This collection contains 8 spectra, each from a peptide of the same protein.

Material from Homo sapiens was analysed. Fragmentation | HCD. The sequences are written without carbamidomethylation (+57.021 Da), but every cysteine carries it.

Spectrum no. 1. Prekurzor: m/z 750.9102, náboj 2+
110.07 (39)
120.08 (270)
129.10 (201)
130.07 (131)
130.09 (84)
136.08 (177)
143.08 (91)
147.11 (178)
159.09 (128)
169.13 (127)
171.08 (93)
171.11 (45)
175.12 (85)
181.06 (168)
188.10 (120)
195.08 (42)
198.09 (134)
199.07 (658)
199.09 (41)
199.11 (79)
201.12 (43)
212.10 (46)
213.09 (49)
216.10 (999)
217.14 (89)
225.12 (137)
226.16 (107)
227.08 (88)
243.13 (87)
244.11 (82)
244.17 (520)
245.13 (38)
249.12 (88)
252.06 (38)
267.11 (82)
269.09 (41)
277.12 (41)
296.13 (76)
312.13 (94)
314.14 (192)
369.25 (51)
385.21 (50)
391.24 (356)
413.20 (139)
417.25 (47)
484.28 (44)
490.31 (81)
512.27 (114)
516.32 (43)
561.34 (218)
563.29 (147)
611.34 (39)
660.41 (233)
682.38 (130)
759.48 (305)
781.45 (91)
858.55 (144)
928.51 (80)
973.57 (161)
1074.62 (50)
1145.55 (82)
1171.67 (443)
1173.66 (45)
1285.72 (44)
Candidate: NTNPTDVVVAVFPK
Probability correct: 0.99
Matched peaks:
imm(F): 120.08
y1-H2O: 129.10
y1-NH3: 130.09
y1: 147.11
int. VA: 171.11
a2: 188.10
b2-H2O: 198.09
b2-NH3: 199.07
int. PT: 199.11
int. NP: 212.10
b2: 216.10
y2-H2O: 226.16
y2: 244.17
int. FP: 245.13
int. PTD-H2O: 296.13
b3-H2O: 312.13
int. PTD: 314.14
int. VVVA: 369.25
y3: 391.24
int. PTDV: 413.20
int. VAVF: 417.25
y4: 490.31
int. PTDVV: 512.27
y5: 561.34
int. PTDVVV: 611.34
y6: 660.41
y7: 759.48
y8: 858.55
y9: 973.57
y10: 1074.62
y11: 1171.67
y12: 1285.72

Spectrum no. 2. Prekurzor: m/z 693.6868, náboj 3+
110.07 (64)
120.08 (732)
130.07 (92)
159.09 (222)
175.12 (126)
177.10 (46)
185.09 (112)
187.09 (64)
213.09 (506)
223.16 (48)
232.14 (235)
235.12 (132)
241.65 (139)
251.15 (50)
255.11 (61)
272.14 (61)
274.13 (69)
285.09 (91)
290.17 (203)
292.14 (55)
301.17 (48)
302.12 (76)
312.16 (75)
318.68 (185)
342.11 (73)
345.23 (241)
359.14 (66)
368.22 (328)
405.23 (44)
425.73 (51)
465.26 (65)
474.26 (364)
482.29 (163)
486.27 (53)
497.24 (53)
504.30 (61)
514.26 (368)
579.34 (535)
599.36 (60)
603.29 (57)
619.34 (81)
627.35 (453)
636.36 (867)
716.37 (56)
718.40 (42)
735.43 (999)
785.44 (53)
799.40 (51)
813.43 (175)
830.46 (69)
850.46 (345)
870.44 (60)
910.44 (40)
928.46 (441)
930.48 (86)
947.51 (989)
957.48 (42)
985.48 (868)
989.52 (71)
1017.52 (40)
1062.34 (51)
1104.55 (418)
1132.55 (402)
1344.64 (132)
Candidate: DRLEIWDGFPDVGPHIGR
Probability correct: 0.99
Matched peaks:
imm(H): 110.07
imm(F): 120.08
imm(W): 159.09
y1: 175.12
int. PD-CO: 185.09
int. PD: 213.09
int. HI-CO: 223.16
y2: 232.14
int. PH: 235.12
y4²⁺: 241.65
int. HI: 251.15
b2-NH3: 255.11
b2: 272.14
y5²⁺: 290.17
int. GPH: 292.14
int. WD: 302.12
int. PDV: 312.16
y6²⁺: 318.68
y3: 345.23
int. WDG: 359.14
y7²⁺: 368.22
int. GPHI: 405.23
y8²⁺: 425.73
y4-NH3: 465.26
y9²⁺: 474.26
y4: 482.29
a4: 486.27
b4-NH3: 497.24
b4: 514.26
y5: 579.34
y6-NH3: 619.34
b5: 627.35
y6: 636.36
y7-NH3: 718.40
y7: 735.43
b6: 813.43
y8: 850.46
b7-H2O: 910.44
b7: 928.46
y9-NH3: 930.48
y9: 947.51
a8: 957.48
b8: 985.48
a9: 1104.55
b9: 1132.55
b11: 1344.64

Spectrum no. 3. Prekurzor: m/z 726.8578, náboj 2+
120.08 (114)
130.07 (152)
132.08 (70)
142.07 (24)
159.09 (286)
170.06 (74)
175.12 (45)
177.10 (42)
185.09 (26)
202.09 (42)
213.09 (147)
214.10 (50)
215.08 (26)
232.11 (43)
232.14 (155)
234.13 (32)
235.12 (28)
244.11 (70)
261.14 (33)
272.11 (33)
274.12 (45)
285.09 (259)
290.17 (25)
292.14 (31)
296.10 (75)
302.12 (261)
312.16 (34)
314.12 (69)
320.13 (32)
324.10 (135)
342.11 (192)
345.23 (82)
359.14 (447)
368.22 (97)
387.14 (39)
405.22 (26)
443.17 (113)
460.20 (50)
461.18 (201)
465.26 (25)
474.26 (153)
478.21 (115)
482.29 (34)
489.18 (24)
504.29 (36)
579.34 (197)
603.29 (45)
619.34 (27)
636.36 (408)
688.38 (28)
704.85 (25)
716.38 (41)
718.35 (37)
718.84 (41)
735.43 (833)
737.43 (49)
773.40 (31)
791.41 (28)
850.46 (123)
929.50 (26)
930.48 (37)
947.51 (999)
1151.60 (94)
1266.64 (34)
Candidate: WDGFPDVGPHIGR
Probability correct: 0.99
Matched peaks:
imm(F): 120.08
imm(W): 159.09
y1: 175.12
int. PD-CO: 185.09
int. PD: 213.09
y2: 232.14
int. PH: 235.12
a2: 274.12
int. GPH: 292.14
b2: 302.12
int. PDV: 312.16
int. DGF: 320.13
y3: 345.23
b3: 359.14
y7²⁺: 368.22
int. GPHI: 405.22
y4-NH3: 465.26
y9²⁺: 474.26
y4: 482.29
y5: 579.34
int. PDVGPH: 603.29
y6-NH3: 619.34
y6: 636.36
p-NH3²⁺: 718.35
y7: 735.43
y8: 850.46
y9-H2O: 929.50
y9-NH3: 930.48
y9: 947.51
y11: 1151.60
y12: 1266.64

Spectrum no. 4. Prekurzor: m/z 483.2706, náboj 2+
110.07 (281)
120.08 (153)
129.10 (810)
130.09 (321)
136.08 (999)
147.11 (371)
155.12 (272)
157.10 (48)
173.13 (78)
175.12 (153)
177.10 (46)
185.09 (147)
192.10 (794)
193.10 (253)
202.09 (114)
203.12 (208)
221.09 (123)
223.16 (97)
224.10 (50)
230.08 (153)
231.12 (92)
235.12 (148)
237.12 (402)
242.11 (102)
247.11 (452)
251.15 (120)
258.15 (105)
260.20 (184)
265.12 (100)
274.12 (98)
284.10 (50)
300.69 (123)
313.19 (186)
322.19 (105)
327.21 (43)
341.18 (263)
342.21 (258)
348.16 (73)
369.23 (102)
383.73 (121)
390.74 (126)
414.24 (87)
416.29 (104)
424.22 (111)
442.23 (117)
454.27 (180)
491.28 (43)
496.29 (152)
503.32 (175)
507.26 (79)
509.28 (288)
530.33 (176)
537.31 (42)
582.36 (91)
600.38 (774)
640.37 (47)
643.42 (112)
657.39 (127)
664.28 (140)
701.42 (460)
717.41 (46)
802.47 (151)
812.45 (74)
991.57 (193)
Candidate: YTTPSGVIK
Probability correct: 0.99
Matched peaks:
y1-H2O: 129.10
y1-NH3: 130.09
imm(Y): 136.08
y1: 147.11
int. GV: 157.10
int. PS: 185.09
int. PSG-H2O: 224.10
a2: 237.12
int. PSG: 242.11
b2-H2O: 247.11
y2: 260.20
b2: 265.12
y6²⁺: 300.69
int. PSGV: 341.18
y7-H2O²⁺: 342.21
b3-H2O: 348.16
y4: 416.29
int. PSGVI: 454.27
y5: 503.32
y6-H2O: 582.36
y6: 600.38
y7: 701.42
y8: 802.47

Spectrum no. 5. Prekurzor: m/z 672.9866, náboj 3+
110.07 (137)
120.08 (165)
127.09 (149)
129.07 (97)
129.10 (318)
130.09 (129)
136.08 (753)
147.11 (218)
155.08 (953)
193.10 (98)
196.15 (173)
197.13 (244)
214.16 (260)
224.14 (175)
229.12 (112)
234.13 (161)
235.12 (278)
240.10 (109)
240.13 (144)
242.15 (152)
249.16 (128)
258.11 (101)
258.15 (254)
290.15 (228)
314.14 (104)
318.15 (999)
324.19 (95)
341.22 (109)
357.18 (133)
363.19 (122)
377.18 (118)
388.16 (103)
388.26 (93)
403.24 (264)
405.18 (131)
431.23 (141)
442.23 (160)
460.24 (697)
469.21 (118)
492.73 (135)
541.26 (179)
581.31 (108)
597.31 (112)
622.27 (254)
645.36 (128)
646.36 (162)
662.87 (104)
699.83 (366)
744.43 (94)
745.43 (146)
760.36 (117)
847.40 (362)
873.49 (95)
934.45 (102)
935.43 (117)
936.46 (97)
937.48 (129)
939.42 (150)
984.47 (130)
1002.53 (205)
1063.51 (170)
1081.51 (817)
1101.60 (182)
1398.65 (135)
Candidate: PGYLTSPGYPHSYHPSEK
Probability correct: 0.99
Matched peaks:
imm(H): 110.07
a2: 127.09
y1-H2O: 129.10
y1-NH3: 130.09
imm(Y): 136.08
y1: 147.11
b2: 155.08
int. PH: 235.12
y2-H2O: 258.15
a3: 290.15
int. PSE: 314.14
b3: 318.15
y3: 363.19
int. HSY: 388.16
a4: 403.24
b4: 431.23
y4-H2O: 442.23
y4: 460.24
y8²⁺: 492.73
y9²⁺: 541.26
y5: 597.31
int. PHSYH: 622.27
y12²⁺: 699.83
y6: 760.36
y7: 847.40
y8: 984.47
y9-H2O: 1063.51
y9: 1081.51
y12: 1398.65

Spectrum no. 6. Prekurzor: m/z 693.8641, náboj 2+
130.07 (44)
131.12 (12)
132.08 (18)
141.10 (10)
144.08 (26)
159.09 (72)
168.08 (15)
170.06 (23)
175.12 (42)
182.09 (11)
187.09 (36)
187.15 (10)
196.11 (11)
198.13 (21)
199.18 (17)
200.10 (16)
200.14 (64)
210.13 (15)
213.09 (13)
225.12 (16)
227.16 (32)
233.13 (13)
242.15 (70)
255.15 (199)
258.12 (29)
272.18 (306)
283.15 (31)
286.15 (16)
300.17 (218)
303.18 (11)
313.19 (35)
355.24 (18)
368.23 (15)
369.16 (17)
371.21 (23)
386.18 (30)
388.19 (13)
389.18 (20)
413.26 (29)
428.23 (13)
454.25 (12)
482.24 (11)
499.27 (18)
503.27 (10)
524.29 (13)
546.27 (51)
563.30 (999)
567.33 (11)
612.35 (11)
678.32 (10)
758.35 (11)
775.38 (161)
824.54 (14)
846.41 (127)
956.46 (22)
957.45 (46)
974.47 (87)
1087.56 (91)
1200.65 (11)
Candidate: WLIQAPDPYQR
Probability correct: 0.99
Matched peaks:
imm(W): 159.09
y1: 175.12
int. QA: 200.10
int. PD: 213.09
int. IQ: 242.15
a2: 272.18
y2-NH3: 286.15
b2: 300.17
y2: 303.18
int. IQA: 313.19
int. LIQ: 355.24
y6²⁺: 388.19
int. PYQ: 389.18
b3: 413.26
b4-NH3: 524.29
y4-NH3: 546.27
y4: 563.30
b5: 612.35
y5: 678.32
y6-NH3: 758.35
y6: 775.38
y7: 846.41
y8-H2O: 956.46
y8-NH3: 957.45
y8: 974.47
y9: 1087.56
y10: 1200.65

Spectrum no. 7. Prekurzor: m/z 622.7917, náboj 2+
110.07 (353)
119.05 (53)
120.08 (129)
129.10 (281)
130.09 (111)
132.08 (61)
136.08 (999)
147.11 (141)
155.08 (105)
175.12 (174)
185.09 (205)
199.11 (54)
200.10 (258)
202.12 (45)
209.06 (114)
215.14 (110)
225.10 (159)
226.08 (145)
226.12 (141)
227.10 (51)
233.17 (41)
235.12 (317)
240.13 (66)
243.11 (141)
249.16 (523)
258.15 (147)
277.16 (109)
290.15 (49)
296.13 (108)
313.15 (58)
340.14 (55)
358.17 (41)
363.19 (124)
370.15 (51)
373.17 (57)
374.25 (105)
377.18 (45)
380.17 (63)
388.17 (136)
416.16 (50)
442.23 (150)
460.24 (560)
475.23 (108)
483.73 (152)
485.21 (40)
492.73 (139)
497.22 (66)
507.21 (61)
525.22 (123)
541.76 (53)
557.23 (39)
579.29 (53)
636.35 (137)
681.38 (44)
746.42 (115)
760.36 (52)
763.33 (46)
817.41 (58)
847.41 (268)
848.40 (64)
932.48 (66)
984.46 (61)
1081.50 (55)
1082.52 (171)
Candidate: YPHSYHPSEK
Probability correct: 0.99
Matched peaks:
imm(H): 110.07
y1-H2O: 129.10
y1-NH3: 130.09
imm(Y): 136.08
y1: 147.11
int. PS: 185.09
int. HS: 225.10
int. PH: 235.12
b2-H2O: 243.11
y2-H2O: 258.15
y5-H2O²⁺: 290.15
y3: 363.19
int. HSY-H2O: 370.15
b3-H2O: 380.17
int. HSY: 388.17
y4-H2O: 442.23
y4: 460.24
y8-H2O²⁺: 483.73
b4: 485.21
y8²⁺: 492.73
int. HSYH: 525.22
y5-H2O: 579.29
y6: 760.36
y7: 847.41
y8: 984.46
y9: 1081.50

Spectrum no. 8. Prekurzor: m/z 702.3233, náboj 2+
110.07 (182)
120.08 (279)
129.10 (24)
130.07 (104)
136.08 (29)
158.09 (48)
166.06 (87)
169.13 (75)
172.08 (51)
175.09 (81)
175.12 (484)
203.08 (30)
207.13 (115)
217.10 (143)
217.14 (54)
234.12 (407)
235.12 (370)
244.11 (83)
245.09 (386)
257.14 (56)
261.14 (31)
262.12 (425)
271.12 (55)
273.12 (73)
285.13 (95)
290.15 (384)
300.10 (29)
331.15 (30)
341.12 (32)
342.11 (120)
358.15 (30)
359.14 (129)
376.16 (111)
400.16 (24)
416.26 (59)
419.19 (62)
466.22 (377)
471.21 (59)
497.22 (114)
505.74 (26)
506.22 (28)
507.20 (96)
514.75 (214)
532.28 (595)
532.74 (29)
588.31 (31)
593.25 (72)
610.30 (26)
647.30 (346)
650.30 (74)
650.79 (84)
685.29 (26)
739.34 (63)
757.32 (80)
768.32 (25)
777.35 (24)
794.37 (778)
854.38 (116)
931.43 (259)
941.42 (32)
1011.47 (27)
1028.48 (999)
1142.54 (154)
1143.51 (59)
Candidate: NFNPHFDLEDR
Probability correct: 0.99
Matched peaks:
imm(H): 110.07
imm(F): 120.08
y1-NH3: 158.09
y1: 175.12
int. PH-CO: 207.13
a2: 234.12
int. PH: 235.12
b2-H2O: 244.11
b2-NH3: 245.09
int. HF-CO: 257.14
b2: 262.12
y2-NH3: 273.12
int. HF: 285.13
y2: 290.15
b3-H2O: 358.15
b3-NH3: 359.14
b3: 376.16
int. HFD: 400.16
y3: 419.19
y7²⁺: 466.22
int. PHFD: 497.22
y8-H2O²⁺: 505.74
y8²⁺: 514.75
y4: 532.28
b5-NH3: 593.25
int. PHFDL: 610.30
y5: 647.30
b6-H2O: 739.34
y6-NH3: 777.35
y6: 794.37
y7: 931.43
y8: 1028.48
y9: 1142.54

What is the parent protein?
Neuropilin-1 (NRP1, O14786).

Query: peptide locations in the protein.
PGYLTSPGYPHSYHPSEK (36-53), YPHSYHPSEK (44-53), WLIQAPDPYQR (56-66), NFNPHFDLEDR (70-80), YTTPSGVIK (151-159), DRLEIWDGFPDVGPHIGR (209-226), WDGFPDVGPHIGR (214-226), NTNPTDVVVAVFPK (384-397).

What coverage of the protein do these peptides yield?
9% (81 of 923 residues).